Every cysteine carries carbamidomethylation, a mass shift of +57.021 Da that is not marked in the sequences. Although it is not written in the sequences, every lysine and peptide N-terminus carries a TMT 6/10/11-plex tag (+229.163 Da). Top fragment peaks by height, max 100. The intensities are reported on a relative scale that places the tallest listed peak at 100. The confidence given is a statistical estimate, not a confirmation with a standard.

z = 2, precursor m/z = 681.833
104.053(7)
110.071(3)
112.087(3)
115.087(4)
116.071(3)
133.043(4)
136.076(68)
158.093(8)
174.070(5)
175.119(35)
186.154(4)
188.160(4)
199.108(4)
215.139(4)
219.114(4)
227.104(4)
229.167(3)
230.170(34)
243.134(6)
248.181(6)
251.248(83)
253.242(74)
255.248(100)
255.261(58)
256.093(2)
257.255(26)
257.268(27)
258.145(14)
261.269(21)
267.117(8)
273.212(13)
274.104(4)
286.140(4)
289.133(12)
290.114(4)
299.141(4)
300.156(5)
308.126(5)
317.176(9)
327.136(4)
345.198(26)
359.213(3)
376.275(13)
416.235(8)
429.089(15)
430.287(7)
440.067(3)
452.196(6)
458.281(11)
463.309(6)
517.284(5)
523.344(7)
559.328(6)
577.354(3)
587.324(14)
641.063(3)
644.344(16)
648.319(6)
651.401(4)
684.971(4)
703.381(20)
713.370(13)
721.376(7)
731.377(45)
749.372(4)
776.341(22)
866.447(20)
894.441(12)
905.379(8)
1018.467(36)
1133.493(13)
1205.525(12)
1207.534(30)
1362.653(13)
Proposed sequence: DLEGSYYMR
Match probability: 99%
Also possible: none close
Mods: only the fixed ones | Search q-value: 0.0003 | Order not shown by the fragments: Y7-M8
Peak identities: 136.076 [imm. Y], 731.377 [b5], 1018.467 [y8], 175.119 [y1], 230.170 [intact tag], 345.198 [b1], 776.341 [y6], 866.447 [a6], 703.381 [a5], 644.344 [b4], 587.324 [b3], 713.370 [b5-H2O], 1362.653 [p], 289.133 [y2-NH3], 894.441 [b6], 458.281 [b2], 158.093 [y1-NH3], 905.379 [y7], 104.053 [imm. M], 430.287 [a2], 452.196 [y3-NH3], 559.328 [a3], 300.156 [internal LEG], 308.126 [internal GSY], 274.104 [internal EGS], 290.114 [internal GSY-H2O], 112.087 [imm. R-NH3], 256.093 [internal EGS-H2O]

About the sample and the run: Organism of origin: Cyprinodon variegatus. Conditions of this sample: run type: fraction series; material: liver; sex: male; TMT mix: 5 ethinyl estradiol 100 ng/L pools and 5 solvent control (DMSO) pools; time: 7 days exposure. Protease: trypsin. Instrument = LTQ Orbitrap Elite.